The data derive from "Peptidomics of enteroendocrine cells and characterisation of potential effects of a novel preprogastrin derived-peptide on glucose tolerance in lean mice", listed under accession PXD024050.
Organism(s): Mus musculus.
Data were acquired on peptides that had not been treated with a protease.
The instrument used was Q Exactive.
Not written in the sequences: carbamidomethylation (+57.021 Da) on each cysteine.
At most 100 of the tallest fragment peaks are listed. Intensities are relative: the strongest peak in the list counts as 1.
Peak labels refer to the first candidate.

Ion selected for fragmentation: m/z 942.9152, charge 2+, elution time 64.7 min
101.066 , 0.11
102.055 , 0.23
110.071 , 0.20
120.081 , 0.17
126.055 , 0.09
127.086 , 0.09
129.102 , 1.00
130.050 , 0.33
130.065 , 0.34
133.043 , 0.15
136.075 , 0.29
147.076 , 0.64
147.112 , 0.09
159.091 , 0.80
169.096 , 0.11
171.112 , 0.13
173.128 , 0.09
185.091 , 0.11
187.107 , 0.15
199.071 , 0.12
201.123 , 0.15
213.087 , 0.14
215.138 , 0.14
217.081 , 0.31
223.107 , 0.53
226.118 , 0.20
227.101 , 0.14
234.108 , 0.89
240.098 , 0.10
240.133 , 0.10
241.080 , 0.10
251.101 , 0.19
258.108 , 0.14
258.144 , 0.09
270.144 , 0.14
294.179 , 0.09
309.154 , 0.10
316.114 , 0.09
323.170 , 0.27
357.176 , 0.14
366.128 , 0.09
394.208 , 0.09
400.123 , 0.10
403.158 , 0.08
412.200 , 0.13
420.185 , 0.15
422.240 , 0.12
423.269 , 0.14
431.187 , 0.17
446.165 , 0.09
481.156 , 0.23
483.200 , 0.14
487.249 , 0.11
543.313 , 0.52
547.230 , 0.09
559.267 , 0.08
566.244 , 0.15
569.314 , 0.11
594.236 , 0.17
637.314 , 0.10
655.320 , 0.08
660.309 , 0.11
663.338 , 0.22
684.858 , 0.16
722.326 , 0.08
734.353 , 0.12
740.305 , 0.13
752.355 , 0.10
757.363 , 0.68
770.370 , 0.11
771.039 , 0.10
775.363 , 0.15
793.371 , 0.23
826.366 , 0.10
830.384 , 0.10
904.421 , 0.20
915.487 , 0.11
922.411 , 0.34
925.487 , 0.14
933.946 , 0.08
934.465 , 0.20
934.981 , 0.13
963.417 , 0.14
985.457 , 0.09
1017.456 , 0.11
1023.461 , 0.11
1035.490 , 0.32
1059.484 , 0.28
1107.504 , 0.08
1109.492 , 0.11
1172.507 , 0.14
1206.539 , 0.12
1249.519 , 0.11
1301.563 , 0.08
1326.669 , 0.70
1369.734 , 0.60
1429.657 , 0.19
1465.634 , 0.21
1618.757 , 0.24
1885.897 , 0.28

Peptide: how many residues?
Peptide length = 17 residues.

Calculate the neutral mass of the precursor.
Applying (m/z − 1.00728) × 2 yields 1883.816 Da.

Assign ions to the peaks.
{"147.08": "y1", "234.11": "y2", "420.19": "y3", "963.42": "y9", "251.10": "b2", "366.13": "b3", "481.16": "b4", "594.24": "b5", "722.33": "b6", "793.37": "b7", "922.41": "b8", "1035.49": "b9", "1465.63": "b14", "826.37": "b15^2", "130.05": "y1-NH3", "217.08": "y2-NH3", "403.16": "y3-NH3", "775.36": "b7-H2O", "223.11": "a2", "566.24": "a5", "446.17": "int SGDW", "102.06": "imm(E)", "136.08": "imm(Y)", "159.09": "imm(W)"}

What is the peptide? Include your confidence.
SYDDLKAELGNSGDWSQ
How sure: high

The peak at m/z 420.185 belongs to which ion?
At m/z 420.185 the ion is y3, which denotes the last 3 residues (WSQ), charge 1+.

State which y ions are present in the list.
y1, y2, y3 and y9.

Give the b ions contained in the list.
b2, b3, b4, b5, b6, b7, b8, b9, b14 and b15.

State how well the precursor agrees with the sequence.
The deviation from the calculated m/z of 942.9160 is -0.8 ppm.